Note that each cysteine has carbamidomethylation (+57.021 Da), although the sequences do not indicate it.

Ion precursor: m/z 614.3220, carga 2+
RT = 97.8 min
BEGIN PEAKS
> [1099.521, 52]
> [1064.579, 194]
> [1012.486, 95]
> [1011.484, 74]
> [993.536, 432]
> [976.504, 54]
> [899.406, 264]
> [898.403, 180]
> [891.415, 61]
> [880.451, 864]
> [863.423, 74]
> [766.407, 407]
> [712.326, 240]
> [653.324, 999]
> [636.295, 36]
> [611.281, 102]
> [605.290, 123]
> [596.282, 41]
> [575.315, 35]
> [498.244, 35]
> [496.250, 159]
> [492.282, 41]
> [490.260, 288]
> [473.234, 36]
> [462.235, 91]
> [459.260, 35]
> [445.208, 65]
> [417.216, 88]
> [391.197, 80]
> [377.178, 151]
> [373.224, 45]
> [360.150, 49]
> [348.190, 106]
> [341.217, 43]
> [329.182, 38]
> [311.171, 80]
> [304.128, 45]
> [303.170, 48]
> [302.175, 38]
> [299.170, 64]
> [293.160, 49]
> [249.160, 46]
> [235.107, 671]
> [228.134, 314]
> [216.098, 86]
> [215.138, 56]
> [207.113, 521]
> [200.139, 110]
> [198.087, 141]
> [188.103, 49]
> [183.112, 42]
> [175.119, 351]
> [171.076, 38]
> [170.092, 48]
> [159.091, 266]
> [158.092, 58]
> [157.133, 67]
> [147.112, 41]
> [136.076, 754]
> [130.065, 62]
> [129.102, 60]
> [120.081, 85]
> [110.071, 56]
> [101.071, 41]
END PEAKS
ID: YAINIYLSDR
Certainty: confident
Other candidates: -
PTMs: none
Monoisotopic mass: 1226.6295 Da
Error: -0.1 ppm
Explained intensity: 69%
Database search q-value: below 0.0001
Neutral mass: 1226.629 Da
Peak identities:
ion	m/z
imm. Y	136.076
y(1)-NH3	158.092
y(1)	175.119
int. IN-CO	200.139
a(2)	207.113
int. IN	228.134
b(2)	235.107
int. AIN	299.170
int. INI	341.217
b(3)	348.190
y(3)-NH3	360.150
y(3)	377.178
int. NIY	391.197
b(4)-NH3	445.208
b(4)	462.235
y(4)-NH3	473.234
y(4)	490.260
b(5)	575.315
y(5)-NH3	636.295
y(5)	653.324
y(6)	766.407
y(7)-NH3	863.423
y(7)	880.451
y(8)-NH3	976.504
y(8)	993.536
y(9)	1064.579
Apparently also in the isolation window: QSIWTDFSSR (2+), giving b(2) 216.098, b(3) 329.182, y(4) 496.250, y(5) 611.281, y(6) 712.326, y(7) 898.403, y(8) 1011.484

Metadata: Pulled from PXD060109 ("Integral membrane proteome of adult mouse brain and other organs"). The sample material stems from Mus musculus. The sample: genotype: wild type; material: intestine; extract: integral membrane fraction (carbonate-extracted); time: adult. The proteins underwent trypsin digestion.